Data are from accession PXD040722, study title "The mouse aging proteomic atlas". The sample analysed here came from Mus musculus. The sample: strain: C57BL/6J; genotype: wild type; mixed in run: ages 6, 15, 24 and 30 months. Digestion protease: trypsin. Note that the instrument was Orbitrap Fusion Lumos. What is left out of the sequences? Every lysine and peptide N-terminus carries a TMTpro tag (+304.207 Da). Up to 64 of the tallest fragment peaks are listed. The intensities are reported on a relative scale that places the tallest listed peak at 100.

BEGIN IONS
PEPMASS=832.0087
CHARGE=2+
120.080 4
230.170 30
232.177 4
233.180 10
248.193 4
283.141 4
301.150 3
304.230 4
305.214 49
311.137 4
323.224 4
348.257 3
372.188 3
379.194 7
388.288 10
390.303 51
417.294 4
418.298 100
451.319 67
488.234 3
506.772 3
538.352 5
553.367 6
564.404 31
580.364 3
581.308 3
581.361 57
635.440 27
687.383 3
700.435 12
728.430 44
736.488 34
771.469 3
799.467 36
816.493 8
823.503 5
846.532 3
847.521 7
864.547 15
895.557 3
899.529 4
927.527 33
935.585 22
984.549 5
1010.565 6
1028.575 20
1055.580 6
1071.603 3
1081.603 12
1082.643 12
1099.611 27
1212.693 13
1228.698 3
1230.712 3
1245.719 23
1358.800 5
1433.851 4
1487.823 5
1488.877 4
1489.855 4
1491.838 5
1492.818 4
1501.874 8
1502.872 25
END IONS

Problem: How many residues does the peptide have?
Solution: 9 amino acid residues.

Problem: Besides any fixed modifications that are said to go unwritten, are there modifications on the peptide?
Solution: None to report.

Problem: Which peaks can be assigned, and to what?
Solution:
- y1, 451.319
- y2, 564.404
- y3, 635.440
- y4, 736.488
- y5, 864.547
- y6, 935.585
- y7, 1082.643
- y8, 1245.719
- b1, 418.298
- b2, 581.361
- b3, 728.430
- b4, 799.467
- b5, 927.527
- b6, 1028.575
- b7, 1099.611
- b8, 1212.693
- y5-H2O, 846.532
- y5-NH3, 847.521
- y8-NH3, 1228.698
- b6-H2O, 1010.565
- b7-H2O, 1081.603
- a1, 390.303
- a2, 553.367
- a3, 700.435
- a4, 771.469
- a5, 899.529
- YF-CO internal, 283.141
- AQT internal, 301.150
- YF internal, 311.137
- AQTA internal, 372.188
- imm(F), 120.080
- cleaved tag, 305.214

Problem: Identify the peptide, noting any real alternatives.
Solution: IYFAQTALK
Confidence: firm

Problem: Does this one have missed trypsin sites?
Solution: Count: 0.

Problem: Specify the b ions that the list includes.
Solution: b1, b2, b3, b4, b5, b6, b7 and b8.

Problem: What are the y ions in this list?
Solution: y1, y2, y3, y4, y5, y6, y7 and y8.